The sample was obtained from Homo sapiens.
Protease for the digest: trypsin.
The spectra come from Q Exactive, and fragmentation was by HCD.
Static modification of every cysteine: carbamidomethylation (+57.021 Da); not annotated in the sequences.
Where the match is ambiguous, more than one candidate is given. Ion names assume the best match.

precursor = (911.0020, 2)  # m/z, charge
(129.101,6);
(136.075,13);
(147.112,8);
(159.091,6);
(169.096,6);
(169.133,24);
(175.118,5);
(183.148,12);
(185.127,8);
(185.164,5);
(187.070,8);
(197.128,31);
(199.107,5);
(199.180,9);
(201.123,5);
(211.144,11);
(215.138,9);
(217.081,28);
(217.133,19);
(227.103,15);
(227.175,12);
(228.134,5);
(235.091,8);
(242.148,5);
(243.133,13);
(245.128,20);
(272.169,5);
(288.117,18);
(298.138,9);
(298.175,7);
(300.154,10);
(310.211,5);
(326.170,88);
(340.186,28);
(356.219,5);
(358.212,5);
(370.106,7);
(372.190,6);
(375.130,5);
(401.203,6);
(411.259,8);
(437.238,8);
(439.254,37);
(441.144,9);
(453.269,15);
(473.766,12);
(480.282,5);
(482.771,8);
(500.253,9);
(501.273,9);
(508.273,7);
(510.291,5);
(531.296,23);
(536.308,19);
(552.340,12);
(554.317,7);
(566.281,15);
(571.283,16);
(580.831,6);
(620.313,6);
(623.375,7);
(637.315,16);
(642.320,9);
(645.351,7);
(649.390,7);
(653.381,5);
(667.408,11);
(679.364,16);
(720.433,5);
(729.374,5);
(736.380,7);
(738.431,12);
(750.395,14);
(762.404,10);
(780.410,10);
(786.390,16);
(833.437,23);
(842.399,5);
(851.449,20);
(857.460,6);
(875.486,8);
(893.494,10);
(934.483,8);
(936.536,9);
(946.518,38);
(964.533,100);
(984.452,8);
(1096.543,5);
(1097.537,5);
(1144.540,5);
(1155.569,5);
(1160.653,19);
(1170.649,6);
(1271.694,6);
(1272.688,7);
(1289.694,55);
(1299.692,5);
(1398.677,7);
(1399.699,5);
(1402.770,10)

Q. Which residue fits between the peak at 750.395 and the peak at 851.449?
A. The difference is 101.054, which corresponds to threonine (T), residue mass 101.048.

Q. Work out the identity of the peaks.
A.
mz,ion
235.091,y2
857.460,y8
169.096,b2
298.138,b3
508.273,b5
637.315,b6
750.395,b7
851.449,b8
964.533,b9
1160.653,b11
1289.694,b12
1402.770,b13
217.081,y2-H2O
288.117,y3-H2O
401.203,y4-H2O
833.437,b8-H2O
946.518,b9-H2O
1271.694,b12-H2O
480.282,a5
936.536,a9
300.154,int LAD
310.211,int LPV
326.170,int PVE
340.186,int EPL
356.219,int LEL
411.259,int TLPV
437.238,int PEPL
439.254,int LPVE
453.269,int PLEL
552.340,int PVELL
554.317,int PLELT
566.281,int PEPLE
623.375,int PVELLA
679.364,int PEPLEL
1272.688,b12-H2O isotope

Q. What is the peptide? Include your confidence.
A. APEPLELTLPVELLADT
Reliability: 0.98

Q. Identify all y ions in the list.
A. y2 and y8.

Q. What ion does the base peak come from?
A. m/z 964.533 corresponds to b9, i.e. the first 9 residues (APEPLELTL), charge 1+.